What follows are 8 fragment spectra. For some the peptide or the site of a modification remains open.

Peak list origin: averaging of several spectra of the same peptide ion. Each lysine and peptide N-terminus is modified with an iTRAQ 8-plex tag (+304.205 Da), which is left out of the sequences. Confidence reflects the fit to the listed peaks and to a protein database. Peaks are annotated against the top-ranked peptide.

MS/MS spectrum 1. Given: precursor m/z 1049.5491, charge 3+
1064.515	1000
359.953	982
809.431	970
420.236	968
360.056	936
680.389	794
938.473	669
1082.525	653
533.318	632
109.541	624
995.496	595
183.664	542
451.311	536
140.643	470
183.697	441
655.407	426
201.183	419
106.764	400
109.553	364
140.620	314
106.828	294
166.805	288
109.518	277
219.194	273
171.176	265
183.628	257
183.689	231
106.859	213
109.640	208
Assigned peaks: y1 451.31, y3 655.41, b1 420.24, b2 533.32, b3 680.39, b4 809.43, b5 938.47, b6 995.50, b7 1082.53, b7-H2O 1064.52
Candidate sequences:
* DLFEEGSVTNMFTSIVGNVFGFK [highly likely]
Modified residues: only the fixed ones
Chemical formula: C130[13C]14H220N32[15N]2O42S
Explained intensity: 48%
Stretches of unproven order: V8-F20, G21-F22

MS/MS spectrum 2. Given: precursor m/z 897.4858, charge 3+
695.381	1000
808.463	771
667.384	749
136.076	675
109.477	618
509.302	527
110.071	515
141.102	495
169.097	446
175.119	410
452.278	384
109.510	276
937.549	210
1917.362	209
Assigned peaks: y1 175.12, y8 937.55, b1 452.28, b2 509.30, b3 695.38, b4 808.46, a3 667.38, internal PA-CO 141.10, internal PA 169.10, H immonium 110.07, Y immonium 136.08
Candidate sequences:
* FGWIVPAYTMPADAQHITVLR [highly likely]
Modified residues: only the fixed ones
Chemical formula: C119[13C]7H192N31[15N]O31S
Explained intensity: 85%
Stretches of unproven order: V5-D13, A14-L20

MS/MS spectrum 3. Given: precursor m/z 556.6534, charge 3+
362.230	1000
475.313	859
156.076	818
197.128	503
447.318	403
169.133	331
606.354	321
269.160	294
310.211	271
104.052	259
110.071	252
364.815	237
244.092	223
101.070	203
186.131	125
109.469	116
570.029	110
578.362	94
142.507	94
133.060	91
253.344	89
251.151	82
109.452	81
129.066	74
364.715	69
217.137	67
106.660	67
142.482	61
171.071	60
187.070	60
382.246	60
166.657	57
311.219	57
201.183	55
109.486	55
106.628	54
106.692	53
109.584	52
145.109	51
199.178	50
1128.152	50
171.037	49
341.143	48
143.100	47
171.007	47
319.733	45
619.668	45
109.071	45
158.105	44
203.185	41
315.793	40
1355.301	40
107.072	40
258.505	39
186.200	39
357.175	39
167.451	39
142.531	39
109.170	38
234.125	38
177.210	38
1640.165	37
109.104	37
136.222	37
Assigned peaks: y1 156.08, y2 269.16, y3 382.25, y5 578.36, b1 362.23, b2 475.31, b3 606.35, y2-H2O 251.15, a2 447.32, internal GA 129.07, internal PV-CO 169.13, internal AD 187.07, internal PV 197.13, internal DQ 244.09, internal PVI 310.21, internal DQP 341.14, internal LGAD 357.18, Q immonium 101.07, M immonium 104.05, H immonium 110.07, internal PVI iso1 311.22
Candidate sequences:
* GIMLGADQPVILH [almost certain]
Modified residues: only the fixed ones
Chemical formula: C68[13C]7H126N19[15N]O20S
Explained intensity: 71%
Stretches of unproven order: L4-Q8, P9-V10

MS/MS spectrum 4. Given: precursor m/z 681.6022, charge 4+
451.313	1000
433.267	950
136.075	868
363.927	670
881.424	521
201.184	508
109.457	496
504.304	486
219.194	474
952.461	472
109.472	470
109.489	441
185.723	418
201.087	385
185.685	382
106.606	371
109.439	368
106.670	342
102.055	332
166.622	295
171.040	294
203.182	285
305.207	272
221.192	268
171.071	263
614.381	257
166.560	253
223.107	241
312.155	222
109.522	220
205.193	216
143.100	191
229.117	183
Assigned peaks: y1 451.31, y2 614.38, b1 433.27, b2 504.30, b5 881.42, b6 952.46, E immonium 102.06, Y immonium 136.08, whole tag 305.21
Candidate sequences:
* QAFDDAIAELDTLGEESYK [highly likely]
Modified residues: only the fixed ones
Chemical formula: C106[13C]14H187N27[15N]2O42
Explained intensity: 38%
Stretches of unproven order: F3-D5, I7-S17

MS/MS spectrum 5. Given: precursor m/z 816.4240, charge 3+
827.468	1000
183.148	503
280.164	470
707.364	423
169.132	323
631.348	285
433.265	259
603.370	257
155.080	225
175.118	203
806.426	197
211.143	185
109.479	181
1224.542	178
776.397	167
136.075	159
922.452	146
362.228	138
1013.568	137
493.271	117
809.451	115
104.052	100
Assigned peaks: y1 175.12, y7 631.35, y9 827.47, y11 1013.57, b1 362.23, b2 493.27, b4 707.36, b5 806.43, b9 1224.54, y9-H2O 809.45, internal PL-CO 183.15, internal PL 211.14, M immonium 104.05
Candidate sequences:
* GMDVVDMGN[Deamidated]PLSVPVGGATLGR [highly likely]
Modified residues: deamidation on N9
Chemical formula: C97[13C]7H175N28[15N]O34S2
Explained intensity: 62%
Stretches of unproven order: D3-V4, D6-N9, P10-L11, S12-V13, P14-V15, G16-G21

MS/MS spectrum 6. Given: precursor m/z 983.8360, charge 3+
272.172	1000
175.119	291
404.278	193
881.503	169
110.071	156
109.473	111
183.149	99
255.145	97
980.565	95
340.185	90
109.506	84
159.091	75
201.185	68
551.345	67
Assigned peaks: y1 175.12, y2 272.17, b1 404.28, b2 551.35, b6 881.50, b7 980.57, y2-NH3 255.15, internal PIE 340.19, H immonium 110.07, W immonium 159.09
Candidate sequences:
* VFTTAGVPIEWEEHYVGTEIDPR [highly likely]
Modified residues: only the fixed ones
Chemical formula: C128[13C]7H201N32[15N]O41
Explained intensity: 86%
Stretches of unproven order: T3-G6, P8-D21

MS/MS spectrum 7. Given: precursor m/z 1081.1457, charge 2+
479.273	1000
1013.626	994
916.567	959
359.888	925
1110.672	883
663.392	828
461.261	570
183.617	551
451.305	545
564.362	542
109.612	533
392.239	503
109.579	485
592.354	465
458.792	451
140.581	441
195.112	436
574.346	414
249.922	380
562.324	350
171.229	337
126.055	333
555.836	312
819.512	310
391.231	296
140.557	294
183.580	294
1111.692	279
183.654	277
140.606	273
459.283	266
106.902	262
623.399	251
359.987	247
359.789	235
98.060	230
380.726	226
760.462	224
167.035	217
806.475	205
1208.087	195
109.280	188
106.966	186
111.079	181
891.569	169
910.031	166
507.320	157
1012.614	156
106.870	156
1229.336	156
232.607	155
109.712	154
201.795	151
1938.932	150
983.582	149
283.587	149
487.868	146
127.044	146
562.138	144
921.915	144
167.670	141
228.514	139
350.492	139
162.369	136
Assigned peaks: y1 451.31, y3 623.40, y5 819.51, y6 916.57, y7 1013.63, y8 1110.67, y8++ 555.84, b1 392.24, b2 479.27, b3 592.35, b4 663.39, b2-H2O 461.26, b3-H2O 574.35, a3 564.36, internal PP 195.11, internal PPPV 391.23, y8 iso1 1111.69
Candidate sequences:
* SSIAPPPPPPPPVTAK [almost certain]
Modified residues: only the fixed ones
Chemical formula: C87[13C]14H165N23[15N]2O26
Explained intensity: 45%
Stretches of unproven order: P12-V13, T14-A15

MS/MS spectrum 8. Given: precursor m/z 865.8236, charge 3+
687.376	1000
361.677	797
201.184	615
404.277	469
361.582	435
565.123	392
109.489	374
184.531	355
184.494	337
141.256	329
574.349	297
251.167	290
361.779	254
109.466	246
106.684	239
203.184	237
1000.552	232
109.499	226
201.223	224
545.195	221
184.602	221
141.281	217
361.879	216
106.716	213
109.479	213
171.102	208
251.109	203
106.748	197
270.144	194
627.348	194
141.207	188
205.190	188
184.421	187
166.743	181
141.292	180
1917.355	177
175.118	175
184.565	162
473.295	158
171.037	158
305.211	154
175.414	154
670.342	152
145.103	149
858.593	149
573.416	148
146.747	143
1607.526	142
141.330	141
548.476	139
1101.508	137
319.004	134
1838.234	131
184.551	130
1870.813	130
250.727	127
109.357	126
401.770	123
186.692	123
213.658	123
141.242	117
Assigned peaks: y1 175.12, y7 687.38, b1 404.28, y7-NH3 670.34, b2-H2O 473.30, b3-H2O 574.35, whole tag 305.21
Candidate sequences:
* VSTVSTSPIDGQKPGTSGLR [about even]

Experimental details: This sample is of Arabidopsis thaliana origin. The technique used to fragment the peptides was HCD.